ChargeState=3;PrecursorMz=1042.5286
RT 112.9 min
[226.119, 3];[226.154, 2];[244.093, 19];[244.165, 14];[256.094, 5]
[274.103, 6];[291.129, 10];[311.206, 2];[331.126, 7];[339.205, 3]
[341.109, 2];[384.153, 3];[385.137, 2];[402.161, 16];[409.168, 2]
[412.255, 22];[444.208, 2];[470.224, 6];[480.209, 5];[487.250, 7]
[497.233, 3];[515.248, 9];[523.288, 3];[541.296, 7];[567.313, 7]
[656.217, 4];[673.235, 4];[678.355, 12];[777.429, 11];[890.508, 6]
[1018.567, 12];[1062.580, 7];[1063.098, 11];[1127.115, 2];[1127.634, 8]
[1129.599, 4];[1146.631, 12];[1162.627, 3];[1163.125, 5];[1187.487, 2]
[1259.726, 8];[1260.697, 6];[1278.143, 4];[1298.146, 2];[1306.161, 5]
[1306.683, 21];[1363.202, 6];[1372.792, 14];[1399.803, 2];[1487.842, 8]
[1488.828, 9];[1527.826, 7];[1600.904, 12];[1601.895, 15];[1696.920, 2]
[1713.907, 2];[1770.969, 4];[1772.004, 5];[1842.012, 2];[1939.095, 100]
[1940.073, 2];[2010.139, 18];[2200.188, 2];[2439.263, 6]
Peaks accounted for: 244.17 is y2 +PK, 412.26 is y4 +PA, 541.30 is y5 +E, 678.36 is y6 +H, 777.43 is y7 +V, 890.51 is y8 +I, 1018.57 is y9 +Q, 1146.63 is y10 +Q, 1259.73 is y11 +L, 1372.79 is y12 +L, 1600.90 is y14 +LD, 1939.10 is y18, 2010.14 is y19 +A, 1062.58 is y20++ +N, 1127.12 is y21++ +E, 1162.63 is y22++ +A, 2439.26 is y23 +D, 1306.16 is y25++ +GD, 274.10 is b3 +ASD, 402.16 is b4 +Q, 515.25 is b5 +L, 1187.49 is b12, 226.15 is y2-H2O, 523.29 is y5-H2O, 1129.60 is y10-NH3, 256.09 is b3-H2O, 384.15 is b4-H2O, 385.14 is b4-NH3, 497.23 is b5-H2O, 487.25 is a5, 226.12 is int. PAG, 244.09 is int. DQ, 331.13 is int. SDQ, 339.21 is int. PAGI, 444.21 is int. SDQL, 567.31 is int. PAGILD, 1163.13 is y22++ M+1, 1601.90 is y14 M+1
Peptide call: ASDQLGDDAENAPAGILDLLQQIVHEPAPK
Match confidence: 0.99
Mods: none
Molecular formula: C135H217N37O48
Calculated monoisotopic mass: 3124.5677 Da
Explained intensity: 74%
Cleavages seen: 20 of 29
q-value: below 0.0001
Protein: MEK2 (mek2, A0A8S8ZHY0)
Position in protein: 258-287
Organism: Sordaria macrospora
Cleavage: one end was not made by the enzyme
Residues the ladder does not order: A1-D3, G6-D7, P13-I16, L17-D18, P27-A28, P29-K30

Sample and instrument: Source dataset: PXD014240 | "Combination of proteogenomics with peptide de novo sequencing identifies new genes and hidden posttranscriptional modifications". Sample: Sordaria macrospora. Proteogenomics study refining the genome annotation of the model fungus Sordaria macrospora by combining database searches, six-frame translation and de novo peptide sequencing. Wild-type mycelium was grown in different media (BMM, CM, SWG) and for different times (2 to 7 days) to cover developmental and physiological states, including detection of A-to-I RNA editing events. Conditions of this sample: strain: R19027 (wild type); genotype: wild type; genome: PRJNA391581; material: mycelium; time: 7 days; medium: BMM liquid medium; method: trypsin digestion, pH 8. Peptides were produced with trypsin as the protease.